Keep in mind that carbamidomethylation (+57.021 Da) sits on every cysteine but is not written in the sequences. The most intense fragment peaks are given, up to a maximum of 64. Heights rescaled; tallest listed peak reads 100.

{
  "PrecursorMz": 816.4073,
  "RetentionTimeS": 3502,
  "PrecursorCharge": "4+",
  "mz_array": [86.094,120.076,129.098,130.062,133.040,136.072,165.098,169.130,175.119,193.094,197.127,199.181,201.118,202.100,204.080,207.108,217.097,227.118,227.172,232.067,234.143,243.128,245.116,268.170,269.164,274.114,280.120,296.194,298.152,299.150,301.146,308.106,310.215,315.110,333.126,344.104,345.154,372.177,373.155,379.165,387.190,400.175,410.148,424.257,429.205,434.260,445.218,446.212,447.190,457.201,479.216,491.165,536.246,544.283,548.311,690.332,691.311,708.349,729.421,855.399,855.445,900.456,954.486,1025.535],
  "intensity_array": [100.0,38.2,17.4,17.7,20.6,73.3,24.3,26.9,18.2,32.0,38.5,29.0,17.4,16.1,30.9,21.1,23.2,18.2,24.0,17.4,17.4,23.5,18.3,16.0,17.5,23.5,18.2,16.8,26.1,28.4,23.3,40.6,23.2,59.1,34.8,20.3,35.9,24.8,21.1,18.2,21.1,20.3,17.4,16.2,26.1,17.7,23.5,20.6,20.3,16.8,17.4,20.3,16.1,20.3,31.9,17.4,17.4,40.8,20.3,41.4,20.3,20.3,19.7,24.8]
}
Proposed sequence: ILCATYPVLNWKDENLGSYAVFCNSLSK
Certainty: 90%
Formula: C147H224N36O44S2; Calculated mass: 3261.5839 Da; Bond coverage: 8 of 27; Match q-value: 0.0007; Protein match: 2,3,4,5-tetrahydropyridine-2,6-dicarboxylate N-succinyltransferase (dapD, O25343); Location: 38-65; Taxon: Helicobacter pylori; Residues the ladder does not order: C3-Y19, S25-L26, S27-K28
Fragment matches:
m/z 86.094: L/I immonium
m/z 199.181: a2
m/z 227.172: b2
m/z 234.143: y2
m/z 310.215: internal PVL
m/z 315.110: internal CAT-H2O
m/z 333.126: internal CAT
m/z 379.165: internal GSYA
m/z 424.257: internal PVLN
m/z 434.260: y4
m/z 446.212: internal LCAT
m/z 548.311: y5
m/z 690.332: y6-H2O
m/z 691.311: y6-NH3
m/z 708.349: y6
m/z 855.399: y7
m/z 900.456: b8-H2O
m/z 954.486: y8
m/z 1025.535: y9

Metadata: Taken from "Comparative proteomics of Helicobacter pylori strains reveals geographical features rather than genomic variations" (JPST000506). The sample: organism: Helicobacter pylori. Digest: trypsin.